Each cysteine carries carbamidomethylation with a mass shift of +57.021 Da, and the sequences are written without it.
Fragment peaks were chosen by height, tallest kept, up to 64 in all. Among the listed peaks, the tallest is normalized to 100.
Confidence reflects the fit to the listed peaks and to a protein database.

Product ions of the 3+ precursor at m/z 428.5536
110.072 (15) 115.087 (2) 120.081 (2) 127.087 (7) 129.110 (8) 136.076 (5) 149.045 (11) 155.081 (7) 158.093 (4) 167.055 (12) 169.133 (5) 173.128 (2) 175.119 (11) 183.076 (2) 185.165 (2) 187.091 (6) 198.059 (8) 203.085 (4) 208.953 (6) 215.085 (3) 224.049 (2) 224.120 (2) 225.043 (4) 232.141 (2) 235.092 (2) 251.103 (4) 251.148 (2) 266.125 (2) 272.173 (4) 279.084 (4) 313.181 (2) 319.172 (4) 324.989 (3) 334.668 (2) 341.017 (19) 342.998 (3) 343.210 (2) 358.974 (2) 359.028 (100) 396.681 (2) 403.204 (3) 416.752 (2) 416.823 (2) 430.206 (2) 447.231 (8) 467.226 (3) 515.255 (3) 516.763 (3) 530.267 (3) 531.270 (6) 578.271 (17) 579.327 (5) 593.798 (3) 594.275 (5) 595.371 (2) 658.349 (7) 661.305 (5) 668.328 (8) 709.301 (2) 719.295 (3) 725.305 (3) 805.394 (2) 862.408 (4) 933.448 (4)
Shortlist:
1. PGPVAGHHQMPR | confident, 99%
Modified residues: none
Formula: C55H86N20O14S
Explained intensity: 21%
Bonds covered: 10 of 11
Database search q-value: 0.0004
Peak annotations: imm. H = 110.072, a2 = 127.087, b2 = 155.081, y1-17 = 158.093, y1 = 175.119, int. AGH = 266.125, y2 = 272.173, y5(2+) = 334.668, y8(2+) = 467.226, y9(2+) = 516.763, y4 = 531.270, y11(2+) = 593.798, y5 = 668.328, y6 = 805.394, y7 = 862.408, y8 = 933.448

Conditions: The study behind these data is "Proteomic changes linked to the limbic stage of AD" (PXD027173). organism=Homo sapiens. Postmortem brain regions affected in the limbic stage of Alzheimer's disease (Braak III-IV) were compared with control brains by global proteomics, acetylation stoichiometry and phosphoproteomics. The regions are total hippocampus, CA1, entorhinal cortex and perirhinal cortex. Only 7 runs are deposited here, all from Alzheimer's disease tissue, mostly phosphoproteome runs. Experimental condition: material: brain tissue, entorhinal cortex; clinical group: Alzheimer's disease (Braak stage III-IV); extract: NAS-d3 chemical acetylation, unenriched peptides (global proteome and acetylome). Enzyme used for proteolysis: trypsin. Fragmentation by HCD; spectra measured on Q Exactive HF.